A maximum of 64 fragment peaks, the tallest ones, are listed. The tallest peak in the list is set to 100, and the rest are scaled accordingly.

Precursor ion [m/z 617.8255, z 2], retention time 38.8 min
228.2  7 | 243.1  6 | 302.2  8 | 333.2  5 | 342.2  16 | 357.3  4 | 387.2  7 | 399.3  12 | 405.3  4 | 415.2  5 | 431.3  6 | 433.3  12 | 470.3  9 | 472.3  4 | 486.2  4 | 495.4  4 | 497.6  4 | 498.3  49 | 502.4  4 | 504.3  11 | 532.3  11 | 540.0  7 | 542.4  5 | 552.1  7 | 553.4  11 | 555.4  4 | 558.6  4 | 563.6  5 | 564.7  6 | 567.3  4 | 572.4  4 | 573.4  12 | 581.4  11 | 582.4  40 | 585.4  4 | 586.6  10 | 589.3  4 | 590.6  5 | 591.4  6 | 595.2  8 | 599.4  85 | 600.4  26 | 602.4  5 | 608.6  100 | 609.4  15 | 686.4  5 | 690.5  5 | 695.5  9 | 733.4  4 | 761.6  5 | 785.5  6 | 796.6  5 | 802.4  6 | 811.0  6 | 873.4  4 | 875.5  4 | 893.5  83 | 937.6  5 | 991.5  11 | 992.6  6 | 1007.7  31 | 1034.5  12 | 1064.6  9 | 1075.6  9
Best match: (cam)-LGNPTYVATNK
Posterior probability: 0.80
Precursor neutral mass: 1233.636 Da
Peak annotations:
228.2  7 b2 | 243.1  6 y2-H2O | 302.2  8 ? | 333.2  5 ? | 342.2  16 b3 | 357.3  4 ? | 387.2  7 ? | 399.3  12 ? | 405.3  4 ? | 415.2  5 y4-H2O | 431.3  6 ? | 433.3  12 y4 | 470.3  9 ? | 472.3  4 ? | 486.2  4 ? | 495.4  4 ? | 497.6  4 ? | 498.3  49 ? | 502.4  4 ? | 504.3  11 y9 2+ | 532.3  11 y5 | 540.0  7 ? | 542.4  5 ? | 552.1  7 ? | 553.4  11 ? | 555.4  4 ? | 558.6  4 ? | 563.6  5 ? | 564.7  6 ? | 567.3  4 ? | 572.4  4 ? | 573.4  12 ? | 581.4  11 ? | 582.4  40 ? | 585.4  4 ? | 586.6  10 ? | 589.3  4 ? | 590.6  5 ? | 591.4  6 ? | 595.2  8 ? | 599.4  85 ? | 600.4  26 ? | 602.4  5 ? | 608.6  100 precursor-H2O 2+ | 609.4  15 ? | 686.4  5 b6-NH3 | 690.5  5 ? | 695.5  9 y6 | 733.4  4 ? | 761.6  5 ? | 785.5  6 ? | 796.6  5 y7 | 802.4  6 b7 | 811.0  6 ? | 873.4  4 b8 | 875.5  4 y8-H2O | 893.5  83 y8 | 937.6  5 ? | 991.5  11 ? | 992.6  6 ? | 1007.7  31 y9 | 1034.5  12 ? | 1064.6  9 y10 | 1075.6  9 ?

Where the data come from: The sample is from Bacillus subtilis subsp. subtilis str. 168. Peptides were generated by digestion with trypsin. Precursors were fragmented using CID. Fragment m/z values are accurate only to about 0.5.